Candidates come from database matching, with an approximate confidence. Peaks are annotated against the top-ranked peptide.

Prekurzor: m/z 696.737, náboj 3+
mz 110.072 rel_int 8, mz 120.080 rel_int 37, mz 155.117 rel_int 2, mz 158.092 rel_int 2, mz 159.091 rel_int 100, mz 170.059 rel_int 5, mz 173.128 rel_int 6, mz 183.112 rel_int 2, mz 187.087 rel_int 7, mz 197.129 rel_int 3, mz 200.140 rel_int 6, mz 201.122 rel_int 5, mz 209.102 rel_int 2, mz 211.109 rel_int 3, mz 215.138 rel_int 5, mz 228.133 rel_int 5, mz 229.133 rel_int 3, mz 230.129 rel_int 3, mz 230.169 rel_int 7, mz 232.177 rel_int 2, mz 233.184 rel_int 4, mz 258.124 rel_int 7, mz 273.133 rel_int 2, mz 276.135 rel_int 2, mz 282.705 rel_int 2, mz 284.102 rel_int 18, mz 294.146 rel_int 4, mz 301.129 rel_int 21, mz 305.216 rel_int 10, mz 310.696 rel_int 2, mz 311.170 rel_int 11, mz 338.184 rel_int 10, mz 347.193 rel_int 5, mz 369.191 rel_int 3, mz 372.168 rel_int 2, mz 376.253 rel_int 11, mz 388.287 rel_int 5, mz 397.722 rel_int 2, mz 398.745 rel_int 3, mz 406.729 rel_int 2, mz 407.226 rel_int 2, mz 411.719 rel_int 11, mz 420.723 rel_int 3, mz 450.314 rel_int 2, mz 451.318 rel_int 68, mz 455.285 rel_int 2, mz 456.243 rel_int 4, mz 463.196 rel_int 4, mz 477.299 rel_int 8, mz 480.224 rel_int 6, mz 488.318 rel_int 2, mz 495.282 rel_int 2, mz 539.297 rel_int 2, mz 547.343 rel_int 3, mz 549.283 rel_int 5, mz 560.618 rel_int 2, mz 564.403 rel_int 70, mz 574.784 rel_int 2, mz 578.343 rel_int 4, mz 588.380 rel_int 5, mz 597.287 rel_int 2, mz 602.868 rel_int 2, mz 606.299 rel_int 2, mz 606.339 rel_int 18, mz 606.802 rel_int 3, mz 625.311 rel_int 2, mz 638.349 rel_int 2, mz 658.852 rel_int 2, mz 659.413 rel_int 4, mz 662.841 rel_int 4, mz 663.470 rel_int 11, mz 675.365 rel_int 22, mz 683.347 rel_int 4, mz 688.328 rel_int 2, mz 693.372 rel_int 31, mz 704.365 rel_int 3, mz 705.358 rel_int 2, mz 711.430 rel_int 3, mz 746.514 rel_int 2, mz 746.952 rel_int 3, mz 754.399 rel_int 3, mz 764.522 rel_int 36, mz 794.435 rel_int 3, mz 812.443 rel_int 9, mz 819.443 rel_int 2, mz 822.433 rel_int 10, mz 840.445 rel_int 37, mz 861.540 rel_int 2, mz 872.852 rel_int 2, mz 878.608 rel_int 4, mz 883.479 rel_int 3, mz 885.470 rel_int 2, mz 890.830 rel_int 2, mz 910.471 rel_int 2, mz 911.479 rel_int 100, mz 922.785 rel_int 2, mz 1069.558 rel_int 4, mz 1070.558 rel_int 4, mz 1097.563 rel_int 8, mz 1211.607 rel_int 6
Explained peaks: {"120.080": "imm. F", "159.091": "imm. W", "173.128": "int TV-CO", "183.112": "int TV-H2O", "197.129": "int IT-H2O", "200.140": "int NI-CO", "201.122": "int TV", "215.138": "int IT", "228.133": "int NI", "230.129": "int AW-CO", "258.124": "int AW", "273.133": "int WN-CO", "282.705": "y2++", "301.129": "int WN", "305.216": "tag ion", "372.168": "int AWN", "376.253": "b1", "451.318": "y1", "477.299": "b2", "564.403": "y2", "578.343": "a3", "606.339": "b3", "663.470": "y3", "675.365": "b4-H2O", "693.372": "b4", "746.514": "y4-H2O", "764.522": "y4", "812.443": "a5", "822.433": "b5-H2O", "840.445": "b5", "883.479": "a6", "911.479": "b6", "1069.558": "a7", "1070.558": "a7 isotope", "1097.563": "b7", "1211.607": "b8"}
Possible identities: {"(+304.21)-ATESFAWNITVLK(+304.21)": "99%"}
Mods: a TMTpro tag on the N-terminus and a TMTpro tag on K13; Molecular formula: C85[13C]14H156N18[15N]4O26; Bond coverage: 12 of 12; Observed mass: 2087.189 Da

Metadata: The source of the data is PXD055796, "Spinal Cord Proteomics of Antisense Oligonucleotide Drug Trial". The sample analysed here came from Homo sapiens. Recorded for this sample: run type: fraction series; material: spinal cord tissue; extract: high-pH reversed-phase peptide fraction; fraction: 23. The protease here was trypsin. Mass spectrometer: Orbitrap Astral. Fragmentation method: HCD.